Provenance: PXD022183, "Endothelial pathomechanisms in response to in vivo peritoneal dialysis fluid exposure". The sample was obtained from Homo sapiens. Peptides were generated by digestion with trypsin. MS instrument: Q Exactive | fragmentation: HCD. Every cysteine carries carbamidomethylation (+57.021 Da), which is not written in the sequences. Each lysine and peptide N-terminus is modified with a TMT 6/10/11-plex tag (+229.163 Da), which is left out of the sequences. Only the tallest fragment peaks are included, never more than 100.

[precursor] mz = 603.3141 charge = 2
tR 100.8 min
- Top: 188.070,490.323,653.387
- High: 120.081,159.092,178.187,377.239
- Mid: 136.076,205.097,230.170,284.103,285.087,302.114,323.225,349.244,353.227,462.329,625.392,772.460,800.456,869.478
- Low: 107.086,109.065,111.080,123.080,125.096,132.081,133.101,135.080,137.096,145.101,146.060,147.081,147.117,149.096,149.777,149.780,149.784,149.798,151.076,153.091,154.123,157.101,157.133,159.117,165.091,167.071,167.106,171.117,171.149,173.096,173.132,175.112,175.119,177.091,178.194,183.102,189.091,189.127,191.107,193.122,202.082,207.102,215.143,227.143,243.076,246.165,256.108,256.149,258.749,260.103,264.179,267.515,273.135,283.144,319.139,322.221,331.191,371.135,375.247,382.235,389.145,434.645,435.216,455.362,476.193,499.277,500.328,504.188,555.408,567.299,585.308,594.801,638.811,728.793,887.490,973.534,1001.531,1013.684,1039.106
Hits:
1. FLYFSNW (confidence 98%)
Modifications: only the fixed ones; Calculated mass: 1204.6120 Da; Intensity explained: 56%; Cleavages seen: 6 of 6; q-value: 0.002; Protein's organism: Homo sapiens; Peptide ends: one end was not made by the enzyme; Residues the ladder does not order: none
Matched peaks: 205.097 (y1), 319.139 (y2), 377.239 (b1), 490.323 (b2), 653.387 (b3), 800.456 (b4), 887.490 (b5), 1001.531 (b6), 302.114 (y2-NH3), 389.145 (y3-NH3), 869.478 (b5-H2O), 349.244 (a1), 462.329 (a2), 625.392 (a3), 772.460 (a4), 973.534 (a6), 594.801 (parent-NH3^2), 202.082 (int. SN), 120.081 (imm F), 136.076 (imm Y), 159.092 (imm W), 230.170 (cleaved tag)